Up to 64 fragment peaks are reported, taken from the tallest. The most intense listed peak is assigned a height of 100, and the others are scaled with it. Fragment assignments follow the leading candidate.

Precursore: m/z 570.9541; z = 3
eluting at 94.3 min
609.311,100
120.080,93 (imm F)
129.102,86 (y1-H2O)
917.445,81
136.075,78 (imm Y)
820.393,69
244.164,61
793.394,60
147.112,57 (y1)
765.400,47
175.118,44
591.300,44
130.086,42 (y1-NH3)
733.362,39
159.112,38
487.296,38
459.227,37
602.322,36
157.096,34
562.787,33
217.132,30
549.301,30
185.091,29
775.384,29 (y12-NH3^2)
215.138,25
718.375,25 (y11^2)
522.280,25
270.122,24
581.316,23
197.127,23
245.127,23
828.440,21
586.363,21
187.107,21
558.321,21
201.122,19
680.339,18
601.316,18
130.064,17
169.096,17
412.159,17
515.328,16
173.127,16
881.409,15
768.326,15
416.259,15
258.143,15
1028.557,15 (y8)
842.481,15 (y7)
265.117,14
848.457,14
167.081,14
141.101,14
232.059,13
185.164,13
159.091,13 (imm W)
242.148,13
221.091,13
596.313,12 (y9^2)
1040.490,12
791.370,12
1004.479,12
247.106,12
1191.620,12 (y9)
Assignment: GSMPFYWSQRPNLK
ID confidence: fairly high, 90%
Could also be: none
Formula: C79H115N21O20S | Theoretical neutral mass: 1709.8348 Da | Mass error: +3.3 ppm | Matched intensity: 25% | Cleavages seen: 5 of 13 | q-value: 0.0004 | Protein's organism: Sparus aurata
Probably co-isolated: RFAFSPSPSMDQALR, 3+, precursor 570.62. Ions: y1 175.118, y4 487.296, b4 522.280, y5 602.322, b5 609.311, y6 733.362, b7 793.394, y7 820.393, y8 917.445, y9 1004.479

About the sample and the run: The sample under study is from Sparus aurata. Conditions of this sample: material: skin mucus; treatment: hypoxia. Proteolytic enzyme: trypsin. Instrument = Q Exactive.